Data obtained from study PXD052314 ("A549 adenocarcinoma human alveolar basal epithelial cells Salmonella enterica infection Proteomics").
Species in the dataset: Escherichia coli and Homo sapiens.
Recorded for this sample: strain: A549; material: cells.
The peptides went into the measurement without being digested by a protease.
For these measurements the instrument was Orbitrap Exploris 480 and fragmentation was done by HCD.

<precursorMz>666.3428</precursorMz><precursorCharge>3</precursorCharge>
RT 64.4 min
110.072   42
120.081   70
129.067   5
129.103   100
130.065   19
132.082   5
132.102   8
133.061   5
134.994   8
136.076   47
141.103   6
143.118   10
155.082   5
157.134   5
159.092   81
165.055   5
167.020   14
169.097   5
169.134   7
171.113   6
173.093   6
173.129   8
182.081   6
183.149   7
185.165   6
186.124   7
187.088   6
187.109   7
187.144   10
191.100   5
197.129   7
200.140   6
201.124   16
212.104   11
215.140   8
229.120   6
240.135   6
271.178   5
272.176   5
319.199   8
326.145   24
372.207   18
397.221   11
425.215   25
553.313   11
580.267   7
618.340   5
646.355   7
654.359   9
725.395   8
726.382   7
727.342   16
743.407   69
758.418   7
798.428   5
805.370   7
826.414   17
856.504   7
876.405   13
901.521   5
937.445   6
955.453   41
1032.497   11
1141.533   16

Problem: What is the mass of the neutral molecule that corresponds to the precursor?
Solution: The m/z less the proton mass (1.00728), all multiplied by 3, is 1996.007 Da.

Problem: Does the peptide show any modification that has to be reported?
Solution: None to report.

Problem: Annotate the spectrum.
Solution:
ion	m/z
immonium F	120.081
immonium Y	136.076
immonium W	159.092
y2-H2O	173.093
y2	191.100
y4-NH3++	201.124
internal PN	212.104
internal VE	229.120
y3	319.199
internal PNN	326.145
y7++	372.207
internal WIP	397.221
internal PNNV	425.215
internal PNNVK	553.313
b5	580.267
y6	646.355
internal PNNVKT	654.359
y7-H2O	725.395
y7-NH3	726.382
b6	727.342
y7	743.407
b7	826.414
y8	856.504
b8-H2O	937.445
b8	955.453
b9	1141.533

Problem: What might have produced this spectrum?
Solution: KNSSYFVEWIPNNVKTA
Match confidence: 0.99

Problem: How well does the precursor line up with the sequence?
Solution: m/z calculated: 666.3424. Resulting error: +0.6 ppm.